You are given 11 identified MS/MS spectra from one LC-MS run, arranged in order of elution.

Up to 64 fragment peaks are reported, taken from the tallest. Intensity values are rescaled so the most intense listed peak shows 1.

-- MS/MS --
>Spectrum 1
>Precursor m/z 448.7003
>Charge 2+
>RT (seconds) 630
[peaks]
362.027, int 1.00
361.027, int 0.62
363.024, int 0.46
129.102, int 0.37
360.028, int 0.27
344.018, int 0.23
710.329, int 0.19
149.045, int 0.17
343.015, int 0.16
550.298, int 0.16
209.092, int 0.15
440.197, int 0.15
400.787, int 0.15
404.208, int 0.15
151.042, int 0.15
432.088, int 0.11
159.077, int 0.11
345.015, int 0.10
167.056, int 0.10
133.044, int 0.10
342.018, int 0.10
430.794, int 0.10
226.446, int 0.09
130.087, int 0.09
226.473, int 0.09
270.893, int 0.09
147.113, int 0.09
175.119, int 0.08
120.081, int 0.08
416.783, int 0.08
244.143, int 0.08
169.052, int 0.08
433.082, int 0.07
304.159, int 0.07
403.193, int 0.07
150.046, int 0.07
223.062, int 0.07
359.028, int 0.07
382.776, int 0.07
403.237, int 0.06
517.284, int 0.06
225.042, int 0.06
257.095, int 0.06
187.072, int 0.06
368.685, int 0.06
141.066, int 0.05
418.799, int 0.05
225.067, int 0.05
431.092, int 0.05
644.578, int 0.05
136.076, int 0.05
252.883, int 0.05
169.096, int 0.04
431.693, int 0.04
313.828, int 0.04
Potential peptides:
#1 GEC[Carbamidomethyl]FVER | 90%
Fragment matches:
175.12 y1
304.16 y2
550.30 y4
710.33 y5
187.07 b2
159.08 a2
120.08 Imm-F
133.04 Imm-C(cam)

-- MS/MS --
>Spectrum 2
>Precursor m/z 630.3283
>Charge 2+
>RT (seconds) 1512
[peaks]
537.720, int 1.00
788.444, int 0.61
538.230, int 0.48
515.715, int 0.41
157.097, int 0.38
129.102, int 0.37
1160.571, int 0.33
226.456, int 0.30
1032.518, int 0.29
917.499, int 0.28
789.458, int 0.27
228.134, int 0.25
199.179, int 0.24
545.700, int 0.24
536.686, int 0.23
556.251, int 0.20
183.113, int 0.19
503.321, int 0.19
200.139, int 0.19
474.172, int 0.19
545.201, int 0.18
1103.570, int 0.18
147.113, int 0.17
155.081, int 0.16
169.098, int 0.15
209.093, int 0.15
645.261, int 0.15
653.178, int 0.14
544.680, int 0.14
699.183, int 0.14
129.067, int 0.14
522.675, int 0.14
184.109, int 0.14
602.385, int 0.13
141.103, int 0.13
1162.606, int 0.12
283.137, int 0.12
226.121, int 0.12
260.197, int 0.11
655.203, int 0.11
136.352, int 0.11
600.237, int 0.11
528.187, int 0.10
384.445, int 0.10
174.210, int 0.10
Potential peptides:
#1 VGADEGEVTAAIK | 99%
Fragment matches:
147.11 y1
260.20 y2
503.32 y5
602.39 y6
788.44 y8
917.50 y9
1032.52 y10
1103.57 y11
1160.57 y12
157.10 b2
228.13 b3
129.10 a2
200.14 a3

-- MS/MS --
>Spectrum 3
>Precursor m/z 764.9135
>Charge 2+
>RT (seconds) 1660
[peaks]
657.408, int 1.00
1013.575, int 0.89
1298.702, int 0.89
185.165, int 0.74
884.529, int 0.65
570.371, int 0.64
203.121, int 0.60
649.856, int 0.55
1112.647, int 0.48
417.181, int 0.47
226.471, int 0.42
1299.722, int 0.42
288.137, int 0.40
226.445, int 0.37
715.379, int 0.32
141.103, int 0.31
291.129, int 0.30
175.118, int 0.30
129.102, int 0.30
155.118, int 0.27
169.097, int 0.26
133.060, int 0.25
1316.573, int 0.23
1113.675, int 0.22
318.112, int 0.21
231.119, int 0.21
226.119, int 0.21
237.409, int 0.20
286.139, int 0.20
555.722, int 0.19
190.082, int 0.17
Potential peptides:
#1 VMGEVENISPGLKR | 99%
Fragment matches:
175.12 y1
570.37 y5
657.41 y6
884.53 y8
1013.58 y9
1112.65 y10
1298.70 y12
649.86 y12(2+)
715.38 y13(2+)
231.12 b2
288.14 b3
417.18 b4
203.12 a2
286.14 internal GEV
318.11 internal MGE

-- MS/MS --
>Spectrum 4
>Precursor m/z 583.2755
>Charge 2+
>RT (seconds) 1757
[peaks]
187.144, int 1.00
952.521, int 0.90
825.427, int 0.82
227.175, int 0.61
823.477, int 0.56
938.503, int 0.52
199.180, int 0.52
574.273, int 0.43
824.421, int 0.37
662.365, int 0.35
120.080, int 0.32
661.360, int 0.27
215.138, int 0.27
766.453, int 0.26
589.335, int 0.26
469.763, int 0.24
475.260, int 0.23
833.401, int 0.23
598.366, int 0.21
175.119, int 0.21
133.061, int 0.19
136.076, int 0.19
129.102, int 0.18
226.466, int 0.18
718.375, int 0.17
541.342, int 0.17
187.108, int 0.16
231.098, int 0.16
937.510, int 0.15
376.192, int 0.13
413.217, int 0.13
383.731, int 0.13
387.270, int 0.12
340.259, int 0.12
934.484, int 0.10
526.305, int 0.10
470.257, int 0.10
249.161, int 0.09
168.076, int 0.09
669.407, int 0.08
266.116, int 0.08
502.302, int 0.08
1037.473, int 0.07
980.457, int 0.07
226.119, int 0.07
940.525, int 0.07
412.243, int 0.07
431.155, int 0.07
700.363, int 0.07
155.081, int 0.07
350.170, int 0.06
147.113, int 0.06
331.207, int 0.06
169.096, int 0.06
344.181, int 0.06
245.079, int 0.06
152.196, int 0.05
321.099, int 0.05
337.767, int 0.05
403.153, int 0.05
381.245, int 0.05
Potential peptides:
#1 QGFDESDLVR | 99%
Fragment matches:
175.12 y1
387.27 y3
502.30 y4
589.34 y5
718.38 y6
833.40 y7
980.46 y8
1037.47 y9
700.36 y6-H2O
168.08 b2-H2O
431.16 b4-NH3
574.27 prec-H2O(2+)
120.08 Imm-F
Likely co-fragmented peptide: TIEGPAGPIGVR, charge 2, m/z 583.83; its peaks: b2 215.14, y3 331.21, b3 344.18, y5 541.34, y6 598.37, y7 669.41, y8 766.45, y9 823.48, y10 952.52

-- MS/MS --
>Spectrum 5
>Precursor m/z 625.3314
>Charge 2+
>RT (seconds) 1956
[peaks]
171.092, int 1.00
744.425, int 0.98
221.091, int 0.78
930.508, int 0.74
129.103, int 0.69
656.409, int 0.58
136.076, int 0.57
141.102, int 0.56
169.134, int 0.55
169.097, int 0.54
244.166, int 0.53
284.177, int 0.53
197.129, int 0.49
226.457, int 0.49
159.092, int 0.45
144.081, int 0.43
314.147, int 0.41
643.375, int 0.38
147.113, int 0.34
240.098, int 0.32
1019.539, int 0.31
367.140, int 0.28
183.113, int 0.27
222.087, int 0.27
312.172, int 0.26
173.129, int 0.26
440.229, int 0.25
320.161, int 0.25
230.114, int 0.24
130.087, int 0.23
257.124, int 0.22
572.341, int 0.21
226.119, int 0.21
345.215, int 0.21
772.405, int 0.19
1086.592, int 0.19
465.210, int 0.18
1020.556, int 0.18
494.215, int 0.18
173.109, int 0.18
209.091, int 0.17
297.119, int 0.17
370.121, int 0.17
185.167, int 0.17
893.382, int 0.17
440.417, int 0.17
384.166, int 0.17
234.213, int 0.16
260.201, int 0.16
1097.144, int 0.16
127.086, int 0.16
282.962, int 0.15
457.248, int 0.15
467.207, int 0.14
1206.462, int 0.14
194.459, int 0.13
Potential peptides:
#1 YGVWTAGAVTPK | 99%
Fragment matches:
147.11 y1
244.17 y2
345.22 y3
572.34 y6
643.38 y7
744.43 y8
930.51 y9
1086.59 y11
221.09 b2
320.16 b3
129.10 y1-H2O
130.09 y1-NH3
457.25 y9-NH3(2+)
230.11 internal TAG
136.08 Imm-Y
159.09 Imm-W

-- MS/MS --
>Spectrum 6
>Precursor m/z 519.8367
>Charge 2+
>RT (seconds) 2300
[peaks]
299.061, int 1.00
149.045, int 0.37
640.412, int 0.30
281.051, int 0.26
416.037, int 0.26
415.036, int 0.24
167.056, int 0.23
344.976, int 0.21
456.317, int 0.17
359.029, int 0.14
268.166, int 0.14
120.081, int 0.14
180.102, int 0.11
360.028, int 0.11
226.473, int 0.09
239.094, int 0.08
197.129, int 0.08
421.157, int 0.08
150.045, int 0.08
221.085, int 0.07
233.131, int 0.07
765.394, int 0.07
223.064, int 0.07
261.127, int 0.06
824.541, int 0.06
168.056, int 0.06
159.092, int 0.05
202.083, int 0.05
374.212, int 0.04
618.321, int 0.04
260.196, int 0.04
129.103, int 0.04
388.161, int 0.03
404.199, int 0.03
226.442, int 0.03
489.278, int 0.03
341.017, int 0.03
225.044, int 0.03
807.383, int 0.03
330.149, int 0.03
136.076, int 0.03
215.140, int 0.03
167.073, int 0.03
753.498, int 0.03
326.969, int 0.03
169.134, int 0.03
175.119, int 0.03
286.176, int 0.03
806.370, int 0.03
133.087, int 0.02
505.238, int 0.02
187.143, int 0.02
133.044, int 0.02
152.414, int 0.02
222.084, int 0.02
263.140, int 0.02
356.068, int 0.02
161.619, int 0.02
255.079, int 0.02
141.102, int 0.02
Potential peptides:
#1 LTAIPVAVVR | 90%
Fragment matches:
175.12 y1
640.41 y6
753.50 y7
824.54 y8
215.14 b2
286.18 b3
197.13 b2-H2O
268.17 b3-H2O
187.14 a2

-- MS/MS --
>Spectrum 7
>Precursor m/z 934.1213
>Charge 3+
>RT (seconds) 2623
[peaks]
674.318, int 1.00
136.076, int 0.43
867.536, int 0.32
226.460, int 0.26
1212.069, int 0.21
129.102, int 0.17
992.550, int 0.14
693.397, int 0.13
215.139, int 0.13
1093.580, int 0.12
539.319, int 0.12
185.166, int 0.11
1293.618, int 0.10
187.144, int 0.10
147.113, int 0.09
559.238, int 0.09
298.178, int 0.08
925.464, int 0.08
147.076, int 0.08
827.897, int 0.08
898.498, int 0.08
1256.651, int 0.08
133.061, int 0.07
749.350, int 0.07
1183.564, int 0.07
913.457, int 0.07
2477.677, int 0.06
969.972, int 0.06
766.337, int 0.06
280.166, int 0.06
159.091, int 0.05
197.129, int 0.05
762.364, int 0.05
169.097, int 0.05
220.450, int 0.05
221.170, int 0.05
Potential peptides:
#1 LTYGAQDLSQHDSGAYTGEISGAFLAK | 90%
Fragment matches:
147.11 y1
693.40 y7
992.55 y10
1093.58 y11
1256.65 y12
969.97 y19(2+)
1183.56 y23(2+)
1212.07 y24(2+)
1293.62 y25(2+)
215.14 b2
749.35 b7
129.10 y1-H2O
197.13 b2-H2O
187.14 a2
136.08 Imm-Y

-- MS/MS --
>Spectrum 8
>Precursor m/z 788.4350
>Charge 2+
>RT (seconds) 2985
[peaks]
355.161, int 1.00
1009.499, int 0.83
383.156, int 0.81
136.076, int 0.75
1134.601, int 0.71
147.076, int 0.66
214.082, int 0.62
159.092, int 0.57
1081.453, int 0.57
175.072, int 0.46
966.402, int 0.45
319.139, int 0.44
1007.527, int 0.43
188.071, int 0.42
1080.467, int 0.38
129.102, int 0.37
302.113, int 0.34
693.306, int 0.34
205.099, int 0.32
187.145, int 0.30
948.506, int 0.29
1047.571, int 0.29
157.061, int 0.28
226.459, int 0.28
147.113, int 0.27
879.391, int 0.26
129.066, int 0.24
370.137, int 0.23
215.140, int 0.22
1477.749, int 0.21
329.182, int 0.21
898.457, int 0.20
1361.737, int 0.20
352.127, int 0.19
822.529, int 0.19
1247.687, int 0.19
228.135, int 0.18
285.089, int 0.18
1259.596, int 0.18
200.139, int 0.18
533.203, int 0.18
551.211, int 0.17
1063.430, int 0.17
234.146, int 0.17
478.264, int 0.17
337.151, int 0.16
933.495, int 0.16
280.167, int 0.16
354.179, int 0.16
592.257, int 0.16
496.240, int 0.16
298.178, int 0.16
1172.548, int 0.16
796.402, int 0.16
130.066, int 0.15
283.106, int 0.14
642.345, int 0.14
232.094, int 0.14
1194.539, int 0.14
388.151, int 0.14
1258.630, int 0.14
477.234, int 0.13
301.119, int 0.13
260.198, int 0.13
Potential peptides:
#1 TLNLSVDELLTTTR | 90%
Fragment matches:
478.26 y4
948.51 y8
1047.57 y9
1134.60 y10
1247.69 y11
1361.74 y12
215.14 b2
329.18 b3
187.15 a2

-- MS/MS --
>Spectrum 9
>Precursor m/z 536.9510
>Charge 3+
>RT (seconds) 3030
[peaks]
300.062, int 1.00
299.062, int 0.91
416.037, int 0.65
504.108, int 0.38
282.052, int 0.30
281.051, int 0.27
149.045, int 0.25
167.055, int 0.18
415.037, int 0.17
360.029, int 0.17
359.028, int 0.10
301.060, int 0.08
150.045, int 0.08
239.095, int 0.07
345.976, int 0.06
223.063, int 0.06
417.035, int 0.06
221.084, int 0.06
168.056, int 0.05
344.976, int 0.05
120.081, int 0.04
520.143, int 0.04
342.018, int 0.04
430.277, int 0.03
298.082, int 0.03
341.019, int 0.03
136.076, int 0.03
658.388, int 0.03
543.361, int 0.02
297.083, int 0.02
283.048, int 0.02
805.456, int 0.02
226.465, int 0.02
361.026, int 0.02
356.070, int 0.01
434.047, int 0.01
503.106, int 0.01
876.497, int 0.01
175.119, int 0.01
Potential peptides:
#1 EVNAGVYAFDIAALR | 90%
Fragment matches:
175.12 y1
430.28 y4
543.36 y5
658.39 y6
805.46 y7
876.50 y8
120.08 Imm-F
136.08 Imm-Y

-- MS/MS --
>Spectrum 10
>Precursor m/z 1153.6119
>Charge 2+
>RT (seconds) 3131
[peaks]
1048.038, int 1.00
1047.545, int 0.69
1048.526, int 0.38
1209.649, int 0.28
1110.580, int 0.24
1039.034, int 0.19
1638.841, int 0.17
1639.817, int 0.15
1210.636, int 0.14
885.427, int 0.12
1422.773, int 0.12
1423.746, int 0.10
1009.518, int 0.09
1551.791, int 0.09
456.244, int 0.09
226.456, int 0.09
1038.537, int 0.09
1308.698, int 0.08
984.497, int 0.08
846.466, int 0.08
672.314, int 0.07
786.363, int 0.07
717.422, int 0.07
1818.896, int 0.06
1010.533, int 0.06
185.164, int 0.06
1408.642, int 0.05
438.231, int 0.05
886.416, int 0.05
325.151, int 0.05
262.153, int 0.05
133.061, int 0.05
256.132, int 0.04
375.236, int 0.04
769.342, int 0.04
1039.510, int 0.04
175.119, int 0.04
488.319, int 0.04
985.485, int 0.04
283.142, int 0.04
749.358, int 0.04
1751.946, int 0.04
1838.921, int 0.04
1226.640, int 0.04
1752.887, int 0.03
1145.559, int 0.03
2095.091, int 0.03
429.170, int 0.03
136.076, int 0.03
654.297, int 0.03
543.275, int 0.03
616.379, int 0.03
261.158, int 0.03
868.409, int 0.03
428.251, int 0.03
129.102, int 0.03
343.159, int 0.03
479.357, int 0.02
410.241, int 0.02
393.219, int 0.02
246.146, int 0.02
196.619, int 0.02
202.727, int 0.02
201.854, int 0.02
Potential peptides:
#1 LVPGTSLSENVVTYETQILSR | 99%
Fragment matches:
175.12 y1
262.15 y2
375.24 y3
488.32 y4
616.38 y5
717.42 y6
846.47 y7
1009.52 y8
1110.58 y9
1209.65 y10
1308.70 y11
1422.77 y12
1551.79 y13
1638.84 y14
1751.95 y15
1838.92 y16
1047.55 y19(2+)
1818.90 b17
1038.54 y19-H2O(2+)
1039.03 y19-NH3(2+)
185.16 a2
256.13 internal PGT
325.15 internal ENV-H2O
343.16 internal ENV
456.24 internal PGTSL
543.28 internal PGTSLS
136.08 Imm-Y
1048.04 y19(2+) 13C

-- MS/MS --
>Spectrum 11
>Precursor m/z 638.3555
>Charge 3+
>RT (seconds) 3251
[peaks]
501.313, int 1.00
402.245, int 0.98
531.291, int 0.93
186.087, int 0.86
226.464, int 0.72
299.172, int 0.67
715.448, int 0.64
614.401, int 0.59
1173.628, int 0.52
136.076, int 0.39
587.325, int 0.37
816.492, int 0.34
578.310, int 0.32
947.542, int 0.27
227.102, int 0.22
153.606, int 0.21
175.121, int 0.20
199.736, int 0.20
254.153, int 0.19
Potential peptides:
#1 ANLLGLSAPEMTTLVGGLR | 99%
Fragment matches:
175.12 y1
402.25 y4
501.31 y5
614.40 y6
715.45 y7
816.49 y8
947.54 y9
1173.63 y11
587.33 y11(2+)
186.09 b2
299.17 b3
578.31 y11-H2O(2+)
227.10 internal PE

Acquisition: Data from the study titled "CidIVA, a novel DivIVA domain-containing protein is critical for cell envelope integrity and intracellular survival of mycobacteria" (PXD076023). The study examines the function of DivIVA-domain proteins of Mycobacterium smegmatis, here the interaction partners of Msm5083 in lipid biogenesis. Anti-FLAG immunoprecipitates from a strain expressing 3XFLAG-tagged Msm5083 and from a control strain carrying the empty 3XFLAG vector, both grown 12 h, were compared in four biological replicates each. FLAG immunoprecipitation from cell lysates; reduction with TCEP, alkylation with iodoacetamide, trypsin digestion 16 h at 37 °C, C18 cleanup; LC-MS/MS on Orbitrap, Proteome Discoverer results. Recorded for this sample: organism: Mycobacterium smegmatis; material: cell lysate immunoprecipitate; treatment: anti-FLAG pull-down; time: 12 h growth. The protease here was trypsin. Spectra were acquired by HCD fragmentation; the instrument was orbitrap.